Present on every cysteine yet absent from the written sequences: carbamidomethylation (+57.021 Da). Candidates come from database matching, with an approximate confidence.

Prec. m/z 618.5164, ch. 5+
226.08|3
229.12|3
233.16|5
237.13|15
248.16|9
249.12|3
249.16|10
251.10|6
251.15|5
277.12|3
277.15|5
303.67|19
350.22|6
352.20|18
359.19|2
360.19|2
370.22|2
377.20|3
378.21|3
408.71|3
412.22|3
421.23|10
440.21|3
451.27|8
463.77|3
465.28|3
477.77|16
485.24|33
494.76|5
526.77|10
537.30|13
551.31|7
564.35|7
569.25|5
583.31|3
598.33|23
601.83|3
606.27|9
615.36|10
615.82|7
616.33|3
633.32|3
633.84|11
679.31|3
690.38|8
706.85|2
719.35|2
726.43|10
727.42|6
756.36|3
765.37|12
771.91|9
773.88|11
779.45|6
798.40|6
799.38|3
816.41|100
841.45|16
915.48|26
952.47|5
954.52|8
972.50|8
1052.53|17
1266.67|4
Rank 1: RVNDLKDIFENSDYITIHVPLNDETK 99%
Calculated monoisotopic mass: 3087.5513 Da; Precursor error: -1.8 ppm; Matched intensity: 79%; Protein's organism: Streptococcus mutans; Order taken from the database: R1-N3, N11-D13, N22-D23, T25-K26
Explained peaks:
y2	248.16
y3	377.20
y5	606.27
y6	719.35
y7	816.41
y7(2+)	408.71
y8	915.48
y9	1052.53
y9(2+)	526.77
y10(2+)	583.31
y11	1266.67
y11(2+)	633.84
y12(2+)	690.38
y13(2+)	771.91
b3	370.22
b4	485.24
b5	598.33
b6	726.43
b7	841.45
b7(2+)	421.23
b8(2+)	477.77
b9(2+)	551.31
b10(2+)	615.82
b13(2+)	773.88
y3-H2O	359.19
y7-H2O	798.40
y7-NH3	799.38
b7-H2O(2+)	412.22
b13-NH3(2+)	765.37
int(DL)	229.12
int(HV)	237.13
int(FE-CO)	249.12
int(YI-CO)	249.16
int(IH)	251.15
int(FE)	277.12
int(YI)	277.15
int(IHV)	350.22
int(TIH)	352.20
int(PLND)	440.21
int(TIHV)	451.27
int(ITIH)	465.28
int(PLNDE)	569.25

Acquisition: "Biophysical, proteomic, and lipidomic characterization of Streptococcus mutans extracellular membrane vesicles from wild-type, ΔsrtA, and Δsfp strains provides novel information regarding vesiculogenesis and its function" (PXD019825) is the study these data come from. Biological source: Streptococcus mutans serotype C. The sample: material: cytoplasmic membrane; medium: Terleckyj defined medium; genotype: wild type. Enzymatic digestion was performed using trypsin. Run on Q Exactive HF.